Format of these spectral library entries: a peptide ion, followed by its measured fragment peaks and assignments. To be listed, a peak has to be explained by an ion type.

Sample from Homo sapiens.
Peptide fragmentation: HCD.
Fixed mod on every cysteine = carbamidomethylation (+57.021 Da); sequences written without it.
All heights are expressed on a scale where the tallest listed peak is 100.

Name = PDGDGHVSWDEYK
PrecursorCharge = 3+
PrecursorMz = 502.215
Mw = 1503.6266
Mass	I	Ion
102.05	31.2	imm E
110.07	34.7	imm H
129.10	40.4	y(1)-H2O
130.09	24.9	y(1)-NH3
136.08	75.2	imm Y
147.11	48.7	y(1)
159.09	25.8	imm W
185.09	25.3	a(2)
290.11	39.7	b(6)++
310.18	53.9	y(2)
339.64	23.3	b(7)++
439.22	14.3	y(3)
533.71	35.8	b(10)++
579.21	60.7	b(6)
646.78	38.7	y(11)++
704.29	100.0	y(12)++
740.33	18.9	y(5)
827.36	87.2	y(6)
926.42	41.8	y(7)
Estimated confidence: 99%

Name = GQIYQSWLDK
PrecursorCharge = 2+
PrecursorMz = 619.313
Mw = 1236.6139
Mass	I	Ion
86.10	17.1	imm L/I
101.07	3.3	imm Q
129.10	5.0	y(1)-H2O
130.09	3.0	y(1)-NH3
136.08	11.1	imm Y
147.11	8.2	y(1)
158.09	3.5	a(2)
159.09	2.7	imm W
169.06	26.5	b(2)-NH3
186.09	100.0	b(2)
249.16	5.9	internal IY-CO
262.14	11.9	y(2)
274.12	4.0	internal SW
277.15	3.3	internal IY
282.14	3.0	b(3)-NH3
292.13	5.5	internal YQ
299.17	13.5	b(3)
375.22	8.9	y(3)
379.16	3.1	internal YQS
387.20	2.4	internal SWL
405.21	2.6	internal QIY
561.30	7.6	y(4)
648.33	18.6	y(5)
758.39	3.1	y(6)-H2O
759.37	8.2	y(6)-NH3
776.39	15.1	y(6)
939.46	43.4	y(7)
1052.54	23.2	y(8)
Estimated confidence: 99%